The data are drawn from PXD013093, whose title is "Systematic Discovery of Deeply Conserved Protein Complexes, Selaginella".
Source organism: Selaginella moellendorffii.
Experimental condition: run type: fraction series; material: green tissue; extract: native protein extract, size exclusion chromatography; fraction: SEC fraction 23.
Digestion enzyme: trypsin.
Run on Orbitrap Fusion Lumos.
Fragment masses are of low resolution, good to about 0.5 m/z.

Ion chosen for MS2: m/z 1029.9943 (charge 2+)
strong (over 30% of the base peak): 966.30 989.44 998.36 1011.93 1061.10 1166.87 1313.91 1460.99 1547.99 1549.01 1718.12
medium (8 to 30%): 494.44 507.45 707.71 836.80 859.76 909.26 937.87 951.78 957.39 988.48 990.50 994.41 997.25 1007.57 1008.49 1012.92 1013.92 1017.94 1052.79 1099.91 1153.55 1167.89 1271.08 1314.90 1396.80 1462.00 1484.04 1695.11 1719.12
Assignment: GAGGVGLSM(ox)FNTDESIAAFAK, 99%
Chemical formula: C89H139N23O31S
Share of listed intensity explained: 61%
Backbone bonds with an ion: 14 of 20
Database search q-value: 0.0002
Precursor neutral mass: 2057.974 Da
Order not fixed by the main ion series: G1-A2, G6-L7, S15-I16, F19-K21
Assigned peaks: y(5) at 507.45 | y(7) at 707.71 | y(8) at 836.80 | y(9) at 951.78 | y(10) at 1052.79 | y(11) at 1166.87 | y(12) at 1313.91 | y(13) at 1460.99 | y(14) at 1547.99 | y(16) at 1718.12 | y(16)²⁺ at 859.76 | y(17)²⁺ at 909.26 | y(18)²⁺ at 937.87 | y(19)²⁺ at 966.30 | b(18) at 1695.11 | y(19)-H2O²⁺ at 957.39 | b(7)-H2O at 494.44 | y(11) isotope at 1167.89 | y(12) isotope at 1314.90 | y(13) isotope at 1462.00 | y(14) isotope at 1549.01 | y(16) isotope at 1719.12